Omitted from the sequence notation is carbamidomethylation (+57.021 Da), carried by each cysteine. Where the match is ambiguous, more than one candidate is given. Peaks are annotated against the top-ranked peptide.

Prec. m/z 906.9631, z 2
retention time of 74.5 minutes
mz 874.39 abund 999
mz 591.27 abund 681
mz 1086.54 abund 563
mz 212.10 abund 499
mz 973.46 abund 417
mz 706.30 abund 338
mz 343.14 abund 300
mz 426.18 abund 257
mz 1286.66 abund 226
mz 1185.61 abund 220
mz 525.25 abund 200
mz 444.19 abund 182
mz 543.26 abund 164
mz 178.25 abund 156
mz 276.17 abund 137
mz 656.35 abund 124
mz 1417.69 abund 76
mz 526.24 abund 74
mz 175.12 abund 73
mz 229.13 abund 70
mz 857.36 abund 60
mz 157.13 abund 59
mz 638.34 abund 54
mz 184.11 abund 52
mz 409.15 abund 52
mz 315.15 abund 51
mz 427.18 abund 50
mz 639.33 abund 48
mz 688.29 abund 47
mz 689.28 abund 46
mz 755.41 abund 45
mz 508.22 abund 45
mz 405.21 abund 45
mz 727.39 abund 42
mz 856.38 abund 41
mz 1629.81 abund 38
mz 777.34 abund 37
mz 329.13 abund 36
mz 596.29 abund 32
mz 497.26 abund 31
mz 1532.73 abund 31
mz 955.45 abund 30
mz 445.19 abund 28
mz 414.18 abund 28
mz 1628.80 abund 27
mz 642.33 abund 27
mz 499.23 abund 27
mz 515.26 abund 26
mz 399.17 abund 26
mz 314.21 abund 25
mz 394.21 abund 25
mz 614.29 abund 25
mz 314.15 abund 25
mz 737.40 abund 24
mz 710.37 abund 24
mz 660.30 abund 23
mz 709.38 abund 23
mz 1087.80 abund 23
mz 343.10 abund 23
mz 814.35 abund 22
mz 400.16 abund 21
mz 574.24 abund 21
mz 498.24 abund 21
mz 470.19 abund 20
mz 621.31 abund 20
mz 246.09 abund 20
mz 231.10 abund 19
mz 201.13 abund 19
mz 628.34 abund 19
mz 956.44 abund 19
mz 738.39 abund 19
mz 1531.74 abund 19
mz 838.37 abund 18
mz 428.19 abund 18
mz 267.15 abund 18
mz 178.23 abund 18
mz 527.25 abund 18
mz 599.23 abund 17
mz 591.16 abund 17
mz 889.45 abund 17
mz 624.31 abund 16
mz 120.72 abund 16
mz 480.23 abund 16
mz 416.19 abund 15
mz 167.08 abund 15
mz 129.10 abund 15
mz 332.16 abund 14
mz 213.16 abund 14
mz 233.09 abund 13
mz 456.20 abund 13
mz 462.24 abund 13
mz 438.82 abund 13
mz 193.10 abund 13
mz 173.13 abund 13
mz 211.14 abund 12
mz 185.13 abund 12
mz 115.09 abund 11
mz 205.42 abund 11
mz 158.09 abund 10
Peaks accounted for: y1 +R = 175.12, y2 +T = 276.17, y3 +E = 405.21, y5 +GE = 591.27, y6 +D = 706.30, y7 +A = 777.34, y8 +P = 874.39, y9 +V = 973.46, y10 +I = 1086.54, y11 +V = 1185.61, y12 +T = 1286.66, y13 +M = 1417.69, y14 +N = 1531.74, y15 +P = 1628.80, b2 +AI = 185.13, y1-NH3 = 158.09, y5-NH3 = 574.24, y6-H2O = 688.29, y6-NH3 = 689.28, y8-H2O = 856.38, y8-NH3 = 857.36, y9-H2O = 955.45, y9-NH3 = 956.44, b7-H2O = 709.38, a2 = 157.13, int TV-CO = 173.13, int PN-CO = 184.11, int TV = 201.13, int IP = 211.14, int PN = 212.10, int VI = 213.16, int ET = 231.10, int MT = 233.09, int NM = 246.09, int MTV-H2O = 314.15, int TVI = 314.21, int MTV = 332.16, int PNM = 343.14, int PNMT = 444.19, int PADGE = 470.19, int PNMTV = 543.26, int PADGEE = 599.23, int PNMTVI = 656.35, y14 M+1 = 1532.73, y15 M+1 = 1629.81
Likeliest peptide: AIPNMTVIVPADGEETR (high)
Modified residues: none
Chemical formula: C77H129N21O27S
Theoretical neutral mass: 1811.9087 Da
Explained intensity: 75%
Bond coverage: 14 of 16
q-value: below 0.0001
Order not fixed by the main ion series: A1-I2, G13-E14

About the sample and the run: Source organism: Moorella thermoacetica ATCC 39073. Conditions of this sample: strain: ATCC 39073. Peptides were generated by digestion with trypsin. Which instrument and fragmentation? Orbitrap Fusion Lumos and HCD.